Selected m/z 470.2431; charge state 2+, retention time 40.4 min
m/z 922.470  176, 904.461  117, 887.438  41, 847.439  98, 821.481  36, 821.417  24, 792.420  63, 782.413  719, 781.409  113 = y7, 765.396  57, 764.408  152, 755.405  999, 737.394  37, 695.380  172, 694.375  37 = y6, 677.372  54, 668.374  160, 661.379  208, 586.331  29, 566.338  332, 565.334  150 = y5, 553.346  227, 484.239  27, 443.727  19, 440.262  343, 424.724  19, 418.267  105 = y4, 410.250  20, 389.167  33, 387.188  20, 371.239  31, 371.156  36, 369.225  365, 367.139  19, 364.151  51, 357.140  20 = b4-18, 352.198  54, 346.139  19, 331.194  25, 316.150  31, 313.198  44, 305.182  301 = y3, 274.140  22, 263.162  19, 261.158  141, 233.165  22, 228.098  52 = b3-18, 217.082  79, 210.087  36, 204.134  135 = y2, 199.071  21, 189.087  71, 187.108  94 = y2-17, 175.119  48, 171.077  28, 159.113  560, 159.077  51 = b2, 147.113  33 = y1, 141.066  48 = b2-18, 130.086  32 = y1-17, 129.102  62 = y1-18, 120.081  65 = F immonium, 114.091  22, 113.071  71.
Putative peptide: GTSEFITGK
Est. probability: 0.99
Also possible: none
Monoisotopic mass: 938.4709 Da | Error: +0.8 ppm | Share of listed intensity explained: 18% | Cleavages seen: 7 of 8 | Precursor neutral mass: 938.472 Da | Order not shown by the fragments: G1-T2

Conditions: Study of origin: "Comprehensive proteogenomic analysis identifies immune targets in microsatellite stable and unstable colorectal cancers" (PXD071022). In terms of species, the sample is from Homo sapiens. The experiment did not involve protease digestion of the sample. For these measurements the instrument was Orbitrap Ascend.